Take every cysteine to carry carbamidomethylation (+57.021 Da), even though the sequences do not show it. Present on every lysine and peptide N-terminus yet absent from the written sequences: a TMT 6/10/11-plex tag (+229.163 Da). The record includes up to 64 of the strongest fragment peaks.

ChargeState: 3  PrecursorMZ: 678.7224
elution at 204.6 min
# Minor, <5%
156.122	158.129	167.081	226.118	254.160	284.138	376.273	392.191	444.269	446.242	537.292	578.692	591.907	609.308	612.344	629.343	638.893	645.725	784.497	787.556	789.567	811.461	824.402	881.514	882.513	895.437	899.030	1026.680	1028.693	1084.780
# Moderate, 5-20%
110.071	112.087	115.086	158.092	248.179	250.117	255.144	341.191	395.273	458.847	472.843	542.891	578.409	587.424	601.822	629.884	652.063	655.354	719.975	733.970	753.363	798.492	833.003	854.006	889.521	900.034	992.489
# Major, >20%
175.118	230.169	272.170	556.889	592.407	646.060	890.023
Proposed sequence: KKPAAPWES[Phospho]PR
Confidence: very high
Other candidates: n/a
Modified residues: phosphorylation on S9; Chemical formula: C82[13C]12H152N20[15N]3O24P; Calculated monoisotopic mass: 2033.1432 Da; Intensity explained: 57%; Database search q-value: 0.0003; Protein match: TmcB/TmcC TPR repeats domain-containing protein (CHLRE_01g003950v5, A0A2K3E4X2); Position in protein: 2034-2044; Taxon: Chlamydomonas reinhardtii; Measured neutral mass: 2033.145 Da; Residues whose order the peaks leave open: P3-A4, P6-W7
Fragment matches: 175.118 -> y1+, 272.170 -> y2+, 587.424 -> b1+, 472.843 -> b2++, 556.889 -> b4++, 592.407 -> b5++, 733.970 -> b7++, 798.492 -> b8++, 158.092 -> y1-NH3+, 254.160 -> y2-H2O+, 255.144 -> y2-NH3+, 341.191 -> y3-H3PO4+, 753.363 -> y6-H3PO4+, 824.402 -> y7-H3PO4+, 895.437 -> y8-H3PO4+, 992.489 -> y9-H3PO4+, 833.003 -> b9-H3PO4++, 646.060 -> precursor-H3PO4+++, 284.138 -> PW internal, 112.087 -> imm. R-NH3, 230.169 -> cleaved tag

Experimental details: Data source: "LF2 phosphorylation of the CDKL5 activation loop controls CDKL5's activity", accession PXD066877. Organism: Chlamydomonas reinhardtii. Conditions of this sample: method: TMT 6-plex, Q Exactive Plus. The digest was prepared with trypsin. The peptide ions were fragmented by HCD.